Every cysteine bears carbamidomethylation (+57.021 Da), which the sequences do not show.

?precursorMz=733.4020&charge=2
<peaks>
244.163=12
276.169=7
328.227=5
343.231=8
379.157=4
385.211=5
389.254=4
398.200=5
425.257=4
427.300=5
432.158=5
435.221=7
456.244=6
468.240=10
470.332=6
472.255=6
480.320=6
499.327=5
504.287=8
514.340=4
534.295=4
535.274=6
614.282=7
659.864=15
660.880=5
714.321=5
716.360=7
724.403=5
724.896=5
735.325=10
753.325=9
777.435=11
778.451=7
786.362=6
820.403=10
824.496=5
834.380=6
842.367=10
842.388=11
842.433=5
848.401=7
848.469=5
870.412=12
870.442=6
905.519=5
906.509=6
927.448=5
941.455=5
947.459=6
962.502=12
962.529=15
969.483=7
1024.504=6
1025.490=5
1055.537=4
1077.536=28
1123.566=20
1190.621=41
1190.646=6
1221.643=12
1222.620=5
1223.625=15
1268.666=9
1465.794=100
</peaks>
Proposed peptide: FKLDGGAMFGVVPK
Conf.: very high, 99%
Theoretical neutral mass: 1464.7799 Da
Explained intensity: 50%
Backbone bonds with an ion: 11 of 13
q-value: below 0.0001
Protein match: MBL fold metallo-hydrolase (D1631_17405, A0A3M7TKA9)
Protein positions: 11-24
Neutral mass: 1464.789 Da
Residues the ladder does not order: P13-K14
Peak annotations: [(244.163, "y(2)"), (276.169, "b(2)"), (343.231, "y(3)"), (389.254, "b(3)"), (499.327, "y(5)"), (504.287, "b(4)"), (659.864, "y(13) 2+"), (724.403, "parent-H2O 2+"), (724.896, "parent-NH3 2+"), (777.435, "y(7)"), (820.403, "b(8)"), (848.469, "y(8)"), (962.502, "y(10)"), (1024.504, "b(10)"), (1077.536, "y(11)"), (1123.566, "b(11)"), (1190.621, "y(12)"), (1222.620, "b(12)"), (1465.794, "parent")]

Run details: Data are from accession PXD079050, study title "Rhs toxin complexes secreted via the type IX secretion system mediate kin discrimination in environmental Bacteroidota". The sample originates from Chryseobacterium nematophagum. Sample details: material: culture supernatant (secreted proteins); time: overnight culture; extract: TCA precipitation. Protease used: trypsin. What were the spectra measured on? timsTOF HT.